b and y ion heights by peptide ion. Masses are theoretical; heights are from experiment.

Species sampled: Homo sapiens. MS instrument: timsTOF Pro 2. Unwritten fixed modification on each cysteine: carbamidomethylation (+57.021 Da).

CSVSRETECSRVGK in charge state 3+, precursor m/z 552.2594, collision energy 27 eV
-----
360.161  100 b6^2
654.820  39 y11^2
704.354  70 y12^2
706.366  43 y6
719.314  39 b6
747.870  63 y13^2
820.362  56 b7
835.409  45 y7
949.404  44 b8
-----

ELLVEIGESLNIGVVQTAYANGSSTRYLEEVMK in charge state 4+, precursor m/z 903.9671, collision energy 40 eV
-----
700.348  100 y12^2
757.369  15 y13^2
792.888  65 y14^2
1067.555  59 y8
1208.612  9 y22^2
1255.635  81 y10
1399.689  40 y12
-----

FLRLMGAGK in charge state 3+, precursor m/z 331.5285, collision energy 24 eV
-----
204.134  68 y2
332.193  68 y4
366.713  100 y7^2
417.261  90 b3
423.255  37 y8^2
463.233  44 y5
530.345  90 b4
576.317  57 y6
661.385  38 b5
718.407  66 b6
-----

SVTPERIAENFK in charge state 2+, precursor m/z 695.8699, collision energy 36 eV
-----
288.155  79 b3
294.181  53 y2
408.224  49 y3
514.251  38 b5
537.267  50 y4
608.304  32 y5
670.352  27 b6
721.388  40 y6
783.436  22 b7
854.473  63 b8
877.489  31 y7
983.516  70 b9
1006.532  32 y8
1097.559  100 b10
1103.584  81 y9
1204.632  38 y10
1244.627  36 b11
1303.700  16 y11
-----

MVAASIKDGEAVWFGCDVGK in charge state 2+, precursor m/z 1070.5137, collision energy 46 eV
-----
303.203  72 y3
373.190  100 b4
635.282  81 y6
701.401  54 b7
782.350  90 y7
816.428  30 b8
968.429  77 y8
1067.498  90 y9
1073.530  85 b11
1172.598  63 b12
1324.599  8 y12
1358.677  50 b13
-----

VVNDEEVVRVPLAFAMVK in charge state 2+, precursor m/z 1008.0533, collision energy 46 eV
-----
448.259  100 y4
595.327  59 y5
876.501  89 y8
1040.537  25 b9
1131.671  48 y10
1139.605  9 b10
1349.742  19 b12
1420.779  31 b13
1567.848  22 b14
-----

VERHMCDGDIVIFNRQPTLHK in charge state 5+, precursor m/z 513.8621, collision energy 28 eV
-----
229.118  59 b2
284.172  36 y2
385.219  23 b3
397.256  34 y3
407.178  50 b6^2
464.692  100 b7^2
493.203  52 b8^2
497.283  66 y8^2
522.278  22 b4
550.716  36 b9^2
570.817  33 y9^2
607.258  37 b10^2
627.359  81 y10^2
653.319  47 b5
676.893  39 y11^2
921.941  35 b15^2
985.398  47 b8
993.559  23 y8
1100.425  40 b9
1140.627  15 y9
1213.509  31 b10
-----

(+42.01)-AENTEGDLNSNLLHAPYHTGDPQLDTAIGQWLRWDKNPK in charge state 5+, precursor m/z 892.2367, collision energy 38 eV
-----
243.098  100 b2
357.140  43 b3
458.188  58 b4
486.303  33 y4
587.231  44 b5
601.330  60 y5
644.252  54 b6
714.381  44 y11^2
787.410  33 y6
806.441  17 y13^2
856.965  84 y14^2
872.363  40 b8
914.479  48 y15^2
971.021  87 y16^2
1083.576  20 y18^2
1141.090  44 y19^2
1220.124  38 y21^2
1418.712  47 y24^2
-----

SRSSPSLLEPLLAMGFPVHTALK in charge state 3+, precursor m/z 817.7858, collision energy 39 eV
-----
260.197  33 y2
414.732  68 b8^2
418.204  58 b4
432.282  43 y4
479.254  82 b9^2
485.279  57 y9^2
527.780  9 b10^2
550.800  62 y10^2
569.341  27 y5
584.322  49 b11^2
586.318  50 y11^2
640.864  74 b12^2
642.860  31 y12^2
676.383  46 b13^2
715.373  56 b7
747.929  65 y14^2
765.462  100 y7
770.414  30 b15^2
828.457  82 b8
843.948  41 b16^2
912.530  34 y8
957.500  76 b9
969.552  60 y9
1010.538  25 b19^2
1061.062  29 b20^2
1096.580  38 b21^2
1100.592  61 y10
1104.609  34 y21^2
1153.122  16 b22^2
1167.637  28 b11
1171.629  30 y11
1182.659  45 y22^2
1280.721  18 b12
1284.713  13 y12
1351.758  32 b13
1397.797  21 y13
-----

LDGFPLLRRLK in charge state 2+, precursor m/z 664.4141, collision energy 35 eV
-----
229.118  100 b2
286.140  90 b3
416.298  58 y3
895.620  75 y7
1099.710  11 y9
1214.737  25 y10
-----

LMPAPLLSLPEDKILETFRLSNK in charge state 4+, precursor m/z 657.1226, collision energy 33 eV
-----
816.476  59 b15^2
845.462  50 y14^2
931.521  52 b17^2
945.520  98 y16^2
994.532  65 y8
1002.062  100 y17^2
1107.131  97 y19^2
1107.616  51 y9
1220.700  41 y10
-----

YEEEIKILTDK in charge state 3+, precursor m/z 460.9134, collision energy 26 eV
-----
262.140  29 y2
293.113  38 b2
359.229  49 y6^2
363.187  41 y3
415.771  41 y7^2
422.156  31 b3
476.271  100 y4
480.292  62 y8^2
544.814  70 y9^2
551.198  29 b4
589.356  36 y5
609.335  82 y10^2
717.451  25 y6
830.535  44 y7
959.577  27 y8
-----

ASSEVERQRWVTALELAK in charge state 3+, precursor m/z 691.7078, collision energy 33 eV
-----
218.150  59 y2
331.234  19 y3
522.265  38 b9^2
573.361  50 y5
615.305  24 b10^2
644.398  38 y6
657.880  47 y11^2
664.839  9 b11^2
715.363  39 b12^2
735.931  84 y12^2
745.445  36 y7
750.881  80 b13^2
800.452  35 y13^2
807.423  12 b14^2
844.514  46 y8
871.945  100 b15^2
887.422  35 b8
914.507  42 y15^2
928.487  42 b16^2
964.005  87 b17^2
1030.593  30 y9
-----

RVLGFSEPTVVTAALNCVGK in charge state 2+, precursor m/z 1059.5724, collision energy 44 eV
-----
577.276  82 y5
690.360  100 y6
761.397  73 y7
789.425  33 b7
933.482  41 y9
1185.663  45 b11
-----